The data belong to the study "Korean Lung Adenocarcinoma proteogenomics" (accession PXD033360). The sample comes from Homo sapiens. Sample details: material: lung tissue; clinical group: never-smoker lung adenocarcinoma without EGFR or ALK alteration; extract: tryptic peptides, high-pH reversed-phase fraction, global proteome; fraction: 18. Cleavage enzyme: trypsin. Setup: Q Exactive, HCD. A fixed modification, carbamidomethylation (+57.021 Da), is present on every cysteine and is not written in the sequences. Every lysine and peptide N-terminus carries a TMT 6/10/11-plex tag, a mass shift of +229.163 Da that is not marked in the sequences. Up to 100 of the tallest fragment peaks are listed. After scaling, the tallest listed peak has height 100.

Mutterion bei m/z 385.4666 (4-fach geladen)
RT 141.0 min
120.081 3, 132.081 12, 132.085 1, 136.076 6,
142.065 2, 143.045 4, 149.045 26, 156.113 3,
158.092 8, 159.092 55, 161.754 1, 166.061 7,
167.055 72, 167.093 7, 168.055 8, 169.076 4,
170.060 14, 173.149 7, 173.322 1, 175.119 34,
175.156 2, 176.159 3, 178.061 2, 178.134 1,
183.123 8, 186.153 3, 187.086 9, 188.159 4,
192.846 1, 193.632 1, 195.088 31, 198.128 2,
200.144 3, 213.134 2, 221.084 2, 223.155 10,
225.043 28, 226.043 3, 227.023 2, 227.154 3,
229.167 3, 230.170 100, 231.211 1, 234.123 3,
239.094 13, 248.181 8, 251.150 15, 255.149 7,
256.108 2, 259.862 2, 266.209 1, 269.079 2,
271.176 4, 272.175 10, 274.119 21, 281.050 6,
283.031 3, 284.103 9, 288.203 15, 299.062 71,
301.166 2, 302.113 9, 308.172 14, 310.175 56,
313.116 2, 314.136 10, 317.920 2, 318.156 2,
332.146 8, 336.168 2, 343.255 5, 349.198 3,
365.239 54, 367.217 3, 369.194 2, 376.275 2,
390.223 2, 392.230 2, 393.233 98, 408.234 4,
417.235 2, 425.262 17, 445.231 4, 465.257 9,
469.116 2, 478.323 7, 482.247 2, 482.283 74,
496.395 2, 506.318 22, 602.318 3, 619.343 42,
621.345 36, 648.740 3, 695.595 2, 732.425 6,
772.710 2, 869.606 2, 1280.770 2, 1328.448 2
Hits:
* YLDWIHGHIR: secure, 99%
Modified residues: only the fixed ones
Formula: C70[13C]4H108N19[15N]O16
Protein: Vitamin K-dependent protein C (PROC, P04070)
Observed mass: 1537.837 Da
Peaks accounted for:
| m/z | ion |
|---|---|
| 175.119 | y1 |
| 288.203 | y2 |
| 425.262 | y3 |
| 213.134 | y3²⁺ |
| 482.283 | y4 |
| 619.343 | y5 |
| 310.175 | y5²⁺ |
| 732.425 | y6 |
| 393.233 | b1 |
| 506.318 | b2 |
| 621.345 | b3 |
| 158.092 | y1-NH3 |
| 271.176 | y2-NH3 |
| 408.234 | y3-NH3 |
| 465.257 | y4-NH3 |
| 602.318 | y5-NH3 |
| 365.239 | a1 |
| 478.323 | a2 |
| 167.093 | internal HG-CO |
| 195.088 | internal HG |
| 223.155 | internal IH-CO |
| 251.150 | internal IH |
| 274.119 | internal DW-CO |
| 302.113 | internal DW |
| 308.172 | internal IHG |
| 332.146 | internal HGH |
| 445.231 | internal IHGH |
| 136.076 | Imm-Y |
| 159.092 | Imm-W |
| 230.170 | tag ion |